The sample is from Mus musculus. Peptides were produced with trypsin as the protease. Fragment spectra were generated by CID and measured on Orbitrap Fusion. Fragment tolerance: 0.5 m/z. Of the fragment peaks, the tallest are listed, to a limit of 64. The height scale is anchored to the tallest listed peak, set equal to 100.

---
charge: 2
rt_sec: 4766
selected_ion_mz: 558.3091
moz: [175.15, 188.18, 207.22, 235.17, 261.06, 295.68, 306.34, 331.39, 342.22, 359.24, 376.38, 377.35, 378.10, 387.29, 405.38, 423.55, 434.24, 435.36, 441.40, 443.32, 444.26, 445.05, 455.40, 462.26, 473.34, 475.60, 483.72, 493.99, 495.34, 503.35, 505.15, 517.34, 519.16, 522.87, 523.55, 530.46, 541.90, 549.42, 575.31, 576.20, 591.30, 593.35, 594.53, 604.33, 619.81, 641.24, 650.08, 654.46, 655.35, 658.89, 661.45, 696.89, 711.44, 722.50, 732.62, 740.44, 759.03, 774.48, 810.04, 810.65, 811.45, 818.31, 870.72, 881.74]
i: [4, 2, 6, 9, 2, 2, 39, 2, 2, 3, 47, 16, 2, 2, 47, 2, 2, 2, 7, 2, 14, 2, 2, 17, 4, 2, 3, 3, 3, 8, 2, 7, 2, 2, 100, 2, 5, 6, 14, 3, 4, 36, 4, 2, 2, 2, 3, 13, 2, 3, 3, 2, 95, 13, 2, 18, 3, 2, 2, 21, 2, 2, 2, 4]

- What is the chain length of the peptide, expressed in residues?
  8 residues long.

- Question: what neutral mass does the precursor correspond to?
  Subtract 1.00728 from the m/z and multiply the result by 2: 1114.604 Da.

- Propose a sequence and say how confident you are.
  SFAVGMFK(+229.16) 99%

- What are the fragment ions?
  y2 523.55, y4 711.44, y1 376.38, b4 405.38, b3 306.34, b6 593.35, y5 810.65, b7 740.44, b5 462.26, y1 M+1 377.35, b6-H2O 575.31, b5-H2O 444.26, y3 654.46, b7-H2O 722.50, b2 235.17, y6^2 441.40, precursor-H2O^2 549.42, a2 207.22, y6 881.74, b6 M+1 594.53, b6-H2O M+1 576.20, b4-H2O 387.29, y3 M+1 655.35, y5 M+1 811.45

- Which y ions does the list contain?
  y1, y2, y3, y4, y5 and y6.

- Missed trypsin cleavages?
  It has none.